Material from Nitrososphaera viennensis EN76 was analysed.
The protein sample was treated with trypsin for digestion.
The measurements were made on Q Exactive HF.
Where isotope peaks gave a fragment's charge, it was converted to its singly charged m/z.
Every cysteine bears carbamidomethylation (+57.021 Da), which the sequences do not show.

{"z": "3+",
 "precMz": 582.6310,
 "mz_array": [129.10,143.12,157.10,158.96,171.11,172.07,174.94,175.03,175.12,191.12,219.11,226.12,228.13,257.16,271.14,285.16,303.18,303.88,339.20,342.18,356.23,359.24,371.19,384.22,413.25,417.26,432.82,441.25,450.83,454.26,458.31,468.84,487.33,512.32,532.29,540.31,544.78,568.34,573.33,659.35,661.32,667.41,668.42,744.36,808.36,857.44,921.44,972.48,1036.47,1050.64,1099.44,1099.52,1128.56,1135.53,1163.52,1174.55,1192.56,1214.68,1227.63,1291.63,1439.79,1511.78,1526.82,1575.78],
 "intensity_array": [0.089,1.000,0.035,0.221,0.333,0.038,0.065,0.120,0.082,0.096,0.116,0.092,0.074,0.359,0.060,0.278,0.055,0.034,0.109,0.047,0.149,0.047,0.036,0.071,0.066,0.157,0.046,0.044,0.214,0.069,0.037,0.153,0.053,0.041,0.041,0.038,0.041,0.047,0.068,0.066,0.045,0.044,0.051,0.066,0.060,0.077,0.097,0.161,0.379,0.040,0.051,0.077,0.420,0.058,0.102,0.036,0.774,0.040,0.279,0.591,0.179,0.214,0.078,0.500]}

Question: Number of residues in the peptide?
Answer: Number of residues: 17.

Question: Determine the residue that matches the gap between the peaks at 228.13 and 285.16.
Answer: They sit 57.03 apart, and that matches glycine (G) (residue mass 57.02).

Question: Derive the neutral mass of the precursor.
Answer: 1744.871 Da. Working: subtract the proton mass 1.00728 from the m/z, then multiply by 3.

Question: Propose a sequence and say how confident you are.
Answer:
  AVGGGIVGVDLM[Oxidation]EDKNR, probability 0.99

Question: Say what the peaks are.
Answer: int VG-CO 129.10 | a(2)+ 143.12 | int VG 157.10 | b(2)+ 171.11 | int GGG 172.07 | y(1)+ 175.12 | b(3)+ 228.13 | a(4)+ 257.16 | int VGGG 271.14 | b(4)+ 285.16 | b(5)+ 342.18 | int VGVD 371.19 | y(3)+ 417.26 | y(4)+ 532.29 | y(5)+ 661.32 | y(6)-CH4SO+ 744.36 | y(6)+ 808.36 | y(7)-CH4SO+ 857.44 | y(7)+ 921.44 | y(8)-CH4SO+ 972.48 | y(8)+ 1036.47 | y(10)-CH4SO+ 1128.56 | y(9)+ 1135.53 | y(10)-H2O+ 1174.55 | y(10)+ 1192.56 | y(11)-CH4SO+ 1227.63 | y(11)+ 1291.63 | y(15)-CH4SO+ 1511.78 | y(15)+ 1575.78

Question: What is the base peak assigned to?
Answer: The identity of the m/z 143.12 peak is a(2)+: the first 2 residues (AV), charge 1+, minus CO.

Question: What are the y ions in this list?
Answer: y1, y3, y4, y5, y6, y7, y8, y9, y10, y11 and y15.

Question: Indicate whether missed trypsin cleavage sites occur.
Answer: 1 found, after K15.